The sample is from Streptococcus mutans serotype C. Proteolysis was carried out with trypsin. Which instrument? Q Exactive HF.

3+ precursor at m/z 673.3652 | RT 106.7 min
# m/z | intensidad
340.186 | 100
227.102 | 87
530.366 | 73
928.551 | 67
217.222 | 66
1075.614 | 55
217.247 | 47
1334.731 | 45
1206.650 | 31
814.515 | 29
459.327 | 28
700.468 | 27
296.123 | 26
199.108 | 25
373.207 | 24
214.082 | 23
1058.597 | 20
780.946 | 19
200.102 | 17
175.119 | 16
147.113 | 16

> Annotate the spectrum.
y1 147.113, internal-PE-CO 199.108, b3-H2O 214.082, internal-PE 227.102, internal-PEL 340.186, y4 459.327, y5 530.366, y7 700.468, y14++ 780.946, y8 814.515, y9 928.551, y10-NH3 1058.597, y10 1075.614, y11 1206.650, y12 1334.731

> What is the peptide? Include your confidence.
#1 GSSPELIQMFNNGLAALKK (prob. 99%)